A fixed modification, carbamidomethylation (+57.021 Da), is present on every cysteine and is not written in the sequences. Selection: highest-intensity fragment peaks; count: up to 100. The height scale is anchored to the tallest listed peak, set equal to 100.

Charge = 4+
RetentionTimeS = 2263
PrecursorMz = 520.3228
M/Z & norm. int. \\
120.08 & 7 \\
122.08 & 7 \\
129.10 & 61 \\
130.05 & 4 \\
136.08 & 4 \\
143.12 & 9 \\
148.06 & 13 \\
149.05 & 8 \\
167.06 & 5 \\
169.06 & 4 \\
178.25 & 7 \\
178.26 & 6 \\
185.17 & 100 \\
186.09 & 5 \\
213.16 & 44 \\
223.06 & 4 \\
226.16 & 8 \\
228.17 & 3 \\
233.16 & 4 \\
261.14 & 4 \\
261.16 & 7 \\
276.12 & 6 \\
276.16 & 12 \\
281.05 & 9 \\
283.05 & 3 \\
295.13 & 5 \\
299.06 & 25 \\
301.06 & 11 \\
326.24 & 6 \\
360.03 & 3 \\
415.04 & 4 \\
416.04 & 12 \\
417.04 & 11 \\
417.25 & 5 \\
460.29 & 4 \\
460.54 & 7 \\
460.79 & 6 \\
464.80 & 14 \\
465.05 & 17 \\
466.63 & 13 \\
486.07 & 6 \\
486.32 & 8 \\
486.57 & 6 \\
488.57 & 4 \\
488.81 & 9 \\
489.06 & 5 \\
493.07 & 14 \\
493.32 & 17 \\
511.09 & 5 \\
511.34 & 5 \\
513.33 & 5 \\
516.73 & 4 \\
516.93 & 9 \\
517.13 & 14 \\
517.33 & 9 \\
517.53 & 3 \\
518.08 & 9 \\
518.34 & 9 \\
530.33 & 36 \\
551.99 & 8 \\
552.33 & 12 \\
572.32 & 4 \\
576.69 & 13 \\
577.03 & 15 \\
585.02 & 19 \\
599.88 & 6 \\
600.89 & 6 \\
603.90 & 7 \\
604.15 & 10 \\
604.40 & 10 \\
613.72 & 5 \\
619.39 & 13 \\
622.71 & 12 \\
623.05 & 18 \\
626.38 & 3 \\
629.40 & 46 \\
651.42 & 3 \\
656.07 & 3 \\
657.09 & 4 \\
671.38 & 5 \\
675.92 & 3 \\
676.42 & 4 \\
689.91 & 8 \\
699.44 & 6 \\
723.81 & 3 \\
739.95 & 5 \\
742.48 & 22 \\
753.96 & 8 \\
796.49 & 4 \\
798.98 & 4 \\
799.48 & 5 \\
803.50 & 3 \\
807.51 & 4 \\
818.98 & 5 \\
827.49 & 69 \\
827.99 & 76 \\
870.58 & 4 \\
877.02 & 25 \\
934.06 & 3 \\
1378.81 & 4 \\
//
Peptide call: IVLVGGSTRIPKIQQLVKE
Chance of being right: 90%
Not ruled out: n/a
Formula: C94H168N26O26; Calculated monoisotopic mass: 2077.2623 Da; Matched intensity: 38%; Bonds covered: 8 of 18; Protein: Endoplasmic reticulum chaperone BiP (HSPA5, P11021); Protein positions: 359-377
Fragment matches: y1-H2O 130.05; y1 148.06; a2 185.17; b2 213.16; y2 276.16; b3 326.24; y15+++ 551.99; y15+++ 13C 552.33; y16+++ 585.02; y17+++ 622.71; y17+++ 13C 623.05; b7 626.38; y11++ 676.42; y14++ 798.98; y14++ 13C 799.48; y15-NH3++ 818.98; y15++ 827.49; y15++ 13C 827.99; y16++ 877.02

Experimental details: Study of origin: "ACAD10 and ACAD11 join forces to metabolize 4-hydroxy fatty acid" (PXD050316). In terms of species, the sample is from Homo sapiens. Recorded for this sample: material: cell lysate affinity pull-down; extract: anti-HA pull-down. Proteolytic enzyme: Glu-C. Fragmentation: HCD; instrument: Orbitrap Fusion Lumos.